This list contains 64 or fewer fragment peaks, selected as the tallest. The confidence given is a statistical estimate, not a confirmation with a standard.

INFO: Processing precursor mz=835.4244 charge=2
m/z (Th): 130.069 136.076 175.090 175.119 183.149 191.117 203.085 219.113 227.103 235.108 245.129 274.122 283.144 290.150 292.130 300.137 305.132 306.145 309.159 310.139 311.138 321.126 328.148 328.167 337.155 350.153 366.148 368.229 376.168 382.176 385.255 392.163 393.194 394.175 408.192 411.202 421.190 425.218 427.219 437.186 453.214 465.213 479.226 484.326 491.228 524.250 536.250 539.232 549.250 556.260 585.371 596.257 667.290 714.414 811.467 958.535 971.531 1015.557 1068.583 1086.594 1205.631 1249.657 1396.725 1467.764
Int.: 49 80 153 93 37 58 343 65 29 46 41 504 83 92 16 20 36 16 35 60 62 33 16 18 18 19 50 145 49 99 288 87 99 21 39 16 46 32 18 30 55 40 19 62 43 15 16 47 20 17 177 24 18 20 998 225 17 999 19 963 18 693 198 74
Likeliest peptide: MAAFYAGFPETVPLR
Reliability: very strong
Modified residues: none | Elemental formula: C79H116N18O20S | Monoisotopic mass: 1668.8334 Da | Mass error: +0.5 ppm | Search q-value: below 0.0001 | From protein: acetyl-CoA C-acyltransferase (KK1_011941, A0A151TF80) | Order not shown by the fragments: M1-A2, P13-L14
Peaks accounted for: 175.119 [y1], 385.255 [y3], 484.326 [y4], 585.371 [y5], 714.414 [y6], 811.467 [y7], 958.535 [y8], 1015.557 [y9], 1086.594 [y10], 1249.657 [y11], 1396.725 [y12], 1467.764 [y13], 203.085 [b2], 274.122 [b3], 421.190 [b4], 368.229 [y3-NH3], 1068.583 [y10-H2O], 175.090 [a2], 393.194 [a4], 191.117 [AF-CO internal], 219.113 [AF internal], 227.103 [PE internal], 235.108 [YA internal], 245.129 [FP internal], 283.144 [FY-CO internal], 290.150 [AAF internal], 292.130 [YAG internal], 310.139 [PET-H2O internal], 311.138 [FY internal], 328.148 [PET internal], 382.176 [AFY internal], 427.219 [PETV internal], 453.214 [AAFY internal], 136.076 [imm. Y]

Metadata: The sample was obtained from Cajanus cajan. Recorded for this sample: material: leaf. Proteolytic enzyme: trypsin. The instrument was Q Exactive HF.